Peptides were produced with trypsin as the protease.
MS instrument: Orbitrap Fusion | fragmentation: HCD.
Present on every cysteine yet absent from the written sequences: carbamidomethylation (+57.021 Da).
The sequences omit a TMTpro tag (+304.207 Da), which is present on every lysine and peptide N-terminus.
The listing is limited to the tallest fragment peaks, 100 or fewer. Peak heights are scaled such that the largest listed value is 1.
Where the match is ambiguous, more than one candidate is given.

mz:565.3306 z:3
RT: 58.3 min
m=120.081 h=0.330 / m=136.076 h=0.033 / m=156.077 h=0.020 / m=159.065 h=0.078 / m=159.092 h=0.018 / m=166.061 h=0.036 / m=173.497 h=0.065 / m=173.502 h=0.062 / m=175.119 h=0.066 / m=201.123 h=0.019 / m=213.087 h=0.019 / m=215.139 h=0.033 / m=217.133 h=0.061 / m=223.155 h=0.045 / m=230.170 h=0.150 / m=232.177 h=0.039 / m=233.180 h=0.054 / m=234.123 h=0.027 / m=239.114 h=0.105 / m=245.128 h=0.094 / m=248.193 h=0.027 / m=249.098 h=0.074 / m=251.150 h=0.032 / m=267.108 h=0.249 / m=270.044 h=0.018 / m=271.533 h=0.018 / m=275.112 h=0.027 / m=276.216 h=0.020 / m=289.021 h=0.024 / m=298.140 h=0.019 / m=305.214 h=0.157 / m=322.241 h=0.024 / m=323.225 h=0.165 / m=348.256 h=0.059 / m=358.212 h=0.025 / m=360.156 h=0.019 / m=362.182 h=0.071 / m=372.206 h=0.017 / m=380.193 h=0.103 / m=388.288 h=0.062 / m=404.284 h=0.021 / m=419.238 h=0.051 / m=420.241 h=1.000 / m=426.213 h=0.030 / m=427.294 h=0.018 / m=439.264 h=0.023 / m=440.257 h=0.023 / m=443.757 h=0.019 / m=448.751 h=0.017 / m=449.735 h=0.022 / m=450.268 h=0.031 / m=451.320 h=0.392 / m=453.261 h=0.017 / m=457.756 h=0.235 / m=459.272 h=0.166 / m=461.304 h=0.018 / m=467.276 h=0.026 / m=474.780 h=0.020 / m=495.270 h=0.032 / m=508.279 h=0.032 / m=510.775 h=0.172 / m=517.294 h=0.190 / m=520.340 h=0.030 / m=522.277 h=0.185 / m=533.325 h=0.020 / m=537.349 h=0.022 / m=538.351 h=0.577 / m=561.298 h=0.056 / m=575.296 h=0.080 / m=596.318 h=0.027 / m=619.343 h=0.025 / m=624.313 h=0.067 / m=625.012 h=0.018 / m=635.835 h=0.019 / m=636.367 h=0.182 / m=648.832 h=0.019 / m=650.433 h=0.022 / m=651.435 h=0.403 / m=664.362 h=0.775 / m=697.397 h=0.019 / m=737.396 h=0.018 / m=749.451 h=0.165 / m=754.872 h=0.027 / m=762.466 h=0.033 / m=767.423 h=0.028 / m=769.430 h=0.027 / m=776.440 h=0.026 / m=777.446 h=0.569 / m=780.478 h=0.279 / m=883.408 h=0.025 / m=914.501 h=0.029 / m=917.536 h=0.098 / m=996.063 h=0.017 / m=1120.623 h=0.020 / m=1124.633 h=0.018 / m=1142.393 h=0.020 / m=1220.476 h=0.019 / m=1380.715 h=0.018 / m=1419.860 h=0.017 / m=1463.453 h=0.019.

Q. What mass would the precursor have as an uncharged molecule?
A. Neutral mass: 1692.970 Da; formula: (m/z − 1.00728) × 3.

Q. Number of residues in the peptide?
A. The peptide is 9 residues long.

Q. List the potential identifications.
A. {"DPFIHEISK": "confident"}

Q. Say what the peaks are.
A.
420.241,b1
664.362,b3
538.351,y2
777.446,b4
651.435,y3
451.320,y1
120.081,immonium F
780.478,y4
267.108,internal-HE
457.756,b5 2+
517.294,b2
522.277,b6 2+
636.367,a3
459.272,y5 2+
749.451,a4
305.214,tag ion
239.114,internal-HE-CO
380.193,internal-IHE
917.536,y5
245.128,internal-PF
249.098,internal-HE-H2O
362.182,internal-IHE-H2O
624.313,internal-PFIHE
217.133,internal-PF-CO
223.155,internal-IH-CO
762.466,y4-H2O
495.270,internal-PFIH
251.150,internal-IH
450.268,y5-H2O 2+
520.340,y2-H2O
914.501,b5
358.212,internal-PFI
201.123,internal-IS
737.396,internal-PFIHEI
448.751,b5-H2O 2+